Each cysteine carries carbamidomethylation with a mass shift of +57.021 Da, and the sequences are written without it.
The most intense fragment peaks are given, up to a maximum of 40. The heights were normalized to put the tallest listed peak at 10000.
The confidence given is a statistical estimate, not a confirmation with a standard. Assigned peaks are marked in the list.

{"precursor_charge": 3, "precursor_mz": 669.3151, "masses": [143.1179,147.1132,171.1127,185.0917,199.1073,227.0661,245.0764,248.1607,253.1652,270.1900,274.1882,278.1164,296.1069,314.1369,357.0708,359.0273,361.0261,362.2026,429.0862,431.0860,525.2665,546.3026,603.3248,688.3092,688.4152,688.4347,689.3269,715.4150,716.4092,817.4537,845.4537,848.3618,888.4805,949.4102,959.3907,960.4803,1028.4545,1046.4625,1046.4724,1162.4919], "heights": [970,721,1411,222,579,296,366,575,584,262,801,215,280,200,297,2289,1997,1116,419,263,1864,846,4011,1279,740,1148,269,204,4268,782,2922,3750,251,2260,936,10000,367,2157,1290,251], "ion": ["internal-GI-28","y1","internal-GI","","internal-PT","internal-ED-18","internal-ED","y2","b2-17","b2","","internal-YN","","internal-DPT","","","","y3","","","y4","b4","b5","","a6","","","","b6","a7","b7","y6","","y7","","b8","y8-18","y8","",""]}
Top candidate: LRFEGIEDPTCYYNTK (0.99)
Elemental formula: C89H132N22O29S; Monoisotopic mass: 2004.9251 Da; Precursor error: -0.8 ppm; Share of listed intensity explained: 77%; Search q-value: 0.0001; Protein match: Uncharacterized protein (NVIE_026520, A0A060HP90); Protein positions: 159-174; Protein's organism: Nitrososphaera viennensis; Order not fixed by the main ion series: L1-R2, F3-E4, C11-Y12

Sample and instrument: Sample from Nitrososphaera viennensis EN76. Recorded for this sample: strain: EN76; material: cells; treatment: copper limitation (TETA chelator); time: 13 days; extract: TRIzol protein extract. Proteolysis: trypsin. Acquired on Q Exactive Plus. Peaks come from MaxQuant's processed lists, in which most multiply charged fragments are given as 1+.